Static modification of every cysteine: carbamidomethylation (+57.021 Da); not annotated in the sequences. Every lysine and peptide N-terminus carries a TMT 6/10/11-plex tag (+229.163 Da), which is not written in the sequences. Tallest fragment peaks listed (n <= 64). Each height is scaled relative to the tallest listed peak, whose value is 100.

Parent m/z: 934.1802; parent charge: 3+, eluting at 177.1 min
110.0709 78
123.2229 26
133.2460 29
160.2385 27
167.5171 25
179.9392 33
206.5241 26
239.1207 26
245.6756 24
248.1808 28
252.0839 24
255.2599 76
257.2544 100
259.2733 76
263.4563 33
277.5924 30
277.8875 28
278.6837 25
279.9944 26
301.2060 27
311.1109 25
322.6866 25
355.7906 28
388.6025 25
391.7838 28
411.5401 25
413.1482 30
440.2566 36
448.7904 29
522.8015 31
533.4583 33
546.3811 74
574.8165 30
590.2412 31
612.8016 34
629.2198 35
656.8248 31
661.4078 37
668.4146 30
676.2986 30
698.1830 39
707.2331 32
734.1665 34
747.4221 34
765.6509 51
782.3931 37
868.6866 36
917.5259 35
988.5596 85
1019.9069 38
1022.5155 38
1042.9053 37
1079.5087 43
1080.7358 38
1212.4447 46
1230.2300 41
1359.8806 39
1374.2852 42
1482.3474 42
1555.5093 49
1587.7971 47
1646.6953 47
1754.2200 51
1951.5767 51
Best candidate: IEFQIGAHSTTADIQNAIDGIK 0.60
Precursor neutral mass: 2799.519 Da
Peak assignments: {"110.0709": "H immonium", "546.3811": "y3", "661.4078": "y4", "747.4221": "b4", "917.5259": "b6", "988.5596": "b7"}

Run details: The sample derives from Mytilus galloprovincialis. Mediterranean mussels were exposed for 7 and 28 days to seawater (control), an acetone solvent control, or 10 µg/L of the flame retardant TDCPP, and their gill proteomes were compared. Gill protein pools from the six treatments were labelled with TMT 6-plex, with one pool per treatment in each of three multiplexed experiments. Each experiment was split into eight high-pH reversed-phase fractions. The peptides result from digestion with trypsin. The peptides were measured on LTQ Orbitrap Elite.